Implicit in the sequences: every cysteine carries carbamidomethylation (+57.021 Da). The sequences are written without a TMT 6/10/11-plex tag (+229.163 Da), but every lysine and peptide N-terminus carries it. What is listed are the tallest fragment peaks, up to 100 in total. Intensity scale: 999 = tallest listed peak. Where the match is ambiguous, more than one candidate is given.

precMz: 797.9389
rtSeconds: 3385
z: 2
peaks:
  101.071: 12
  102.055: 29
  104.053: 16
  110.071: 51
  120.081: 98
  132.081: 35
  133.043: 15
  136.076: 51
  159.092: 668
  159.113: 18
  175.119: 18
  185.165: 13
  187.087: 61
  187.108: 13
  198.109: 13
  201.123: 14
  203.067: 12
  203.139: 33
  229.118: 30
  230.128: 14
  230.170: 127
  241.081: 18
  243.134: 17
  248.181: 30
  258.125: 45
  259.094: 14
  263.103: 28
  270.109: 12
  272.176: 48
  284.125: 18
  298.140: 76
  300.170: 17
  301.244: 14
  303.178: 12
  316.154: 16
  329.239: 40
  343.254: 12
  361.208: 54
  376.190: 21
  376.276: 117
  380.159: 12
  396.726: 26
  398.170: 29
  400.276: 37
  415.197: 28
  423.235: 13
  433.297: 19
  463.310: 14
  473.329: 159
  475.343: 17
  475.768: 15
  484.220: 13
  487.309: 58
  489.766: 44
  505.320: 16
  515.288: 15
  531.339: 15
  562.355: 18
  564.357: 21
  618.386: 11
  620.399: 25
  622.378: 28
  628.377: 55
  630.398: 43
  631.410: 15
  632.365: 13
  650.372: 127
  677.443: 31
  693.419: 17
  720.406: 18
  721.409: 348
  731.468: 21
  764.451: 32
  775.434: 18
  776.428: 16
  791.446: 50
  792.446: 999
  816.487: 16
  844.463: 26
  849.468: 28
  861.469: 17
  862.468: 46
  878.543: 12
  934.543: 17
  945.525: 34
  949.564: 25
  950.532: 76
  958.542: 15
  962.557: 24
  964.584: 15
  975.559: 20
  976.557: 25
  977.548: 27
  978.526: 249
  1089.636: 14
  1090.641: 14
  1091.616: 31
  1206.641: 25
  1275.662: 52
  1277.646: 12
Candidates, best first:
* VASYAAWIDSVLA | secure, 99%
Modifications: only the fixed ones; Chemical formula: C72[13C]4H116N15[15N]O21; Calculated monoisotopic mass: 1593.8605 Da; Precursor mass error: +1.7 ppm; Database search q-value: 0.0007; Taxon: Homo sapiens; Precursor neutral mass: 1593.863 Da; Order not shown by the fragments: S10-V11, L12-A13
Labelled peaks:
* 203.139 = y_2
* 329.239 = b_1
* 400.276 = b_2
* 487.309 = b_3
* 650.372 = b_4
* 721.409 = b_5
* 792.446 = b_6
* 978.526 = b_7
* 1091.616 = b_8
* 1206.641 = b_9
* 632.365 = b_4-18
* 1275.662 = b_10-18
* 301.244 = a_1
* 622.378 = a_4
* 693.419 = a_5
* 764.451 = a_6
* 950.532 = a_7
* 159.113 = internal SV-28
* 187.108 = internal SV
* 201.123 = internal ID-28
* 203.067 = internal DS
* 229.118 = internal ID
* 230.128 = internal AW-28
* 258.125 = internal AW
* 272.176 = internal WI-28
* 300.170 = internal WI
* 415.197 = internal WID
* 136.076 = imm. Y
* 159.092 = imm. W
* 230.170 = whole tag

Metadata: Derived from Homo sapiens. Protease used: trypsin. Recorded with HCD fragmentation (instrument: Q Exactive).